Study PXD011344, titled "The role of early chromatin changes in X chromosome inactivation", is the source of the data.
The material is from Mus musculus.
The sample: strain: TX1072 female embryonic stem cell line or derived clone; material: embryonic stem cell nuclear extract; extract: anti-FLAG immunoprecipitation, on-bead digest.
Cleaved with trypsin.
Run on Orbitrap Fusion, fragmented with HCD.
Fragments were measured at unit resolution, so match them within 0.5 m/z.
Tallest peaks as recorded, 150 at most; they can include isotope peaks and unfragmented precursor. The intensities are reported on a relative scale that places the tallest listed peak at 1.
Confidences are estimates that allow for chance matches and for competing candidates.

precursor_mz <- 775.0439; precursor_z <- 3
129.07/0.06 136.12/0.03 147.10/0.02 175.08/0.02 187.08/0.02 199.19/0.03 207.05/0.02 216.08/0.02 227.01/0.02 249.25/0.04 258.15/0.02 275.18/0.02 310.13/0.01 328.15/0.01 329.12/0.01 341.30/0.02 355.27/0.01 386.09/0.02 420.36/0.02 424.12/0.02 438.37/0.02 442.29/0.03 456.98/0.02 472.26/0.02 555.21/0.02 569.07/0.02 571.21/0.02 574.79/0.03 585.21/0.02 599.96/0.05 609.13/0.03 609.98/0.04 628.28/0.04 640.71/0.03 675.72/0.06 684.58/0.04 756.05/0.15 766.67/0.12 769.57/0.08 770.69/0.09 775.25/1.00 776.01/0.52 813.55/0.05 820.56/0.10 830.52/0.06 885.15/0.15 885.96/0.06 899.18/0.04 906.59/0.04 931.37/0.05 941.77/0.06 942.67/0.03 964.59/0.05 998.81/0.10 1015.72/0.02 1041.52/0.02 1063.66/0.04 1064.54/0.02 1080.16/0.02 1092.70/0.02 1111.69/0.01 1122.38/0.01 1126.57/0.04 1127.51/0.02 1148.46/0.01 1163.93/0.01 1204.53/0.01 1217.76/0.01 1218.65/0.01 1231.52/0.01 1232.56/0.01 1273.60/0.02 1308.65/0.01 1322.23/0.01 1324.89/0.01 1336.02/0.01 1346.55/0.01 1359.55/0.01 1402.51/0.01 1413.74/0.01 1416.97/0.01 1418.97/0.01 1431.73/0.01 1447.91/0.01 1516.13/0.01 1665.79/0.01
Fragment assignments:
* 175.08 = y1
* 1413.74 = y13
* 756.05 = y14 2+
* 820.56 = y15 2+
* 885.15 = y16 2+
* 941.77 = y17 2+
* 998.81 = y18 2+
* 1111.69 = y20 2+
* 199.19 = b2
* 328.15 = b3
* 442.29 = b4
* 555.21 = b5
* 813.55 = b7
* 1308.65 = y12-H2O
* 310.13 = b3-H2O
Proposed peptide: TPENLEEPSATPNPSRTPTER
Posterior probability: 99%
Chemical formula: C96H155N29O38; Precursor error: +0.5 ppm; Intensity explained: 19%; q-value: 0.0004; Taxon: Mus musculus; Residues whose order the peaks leave open: S9-E20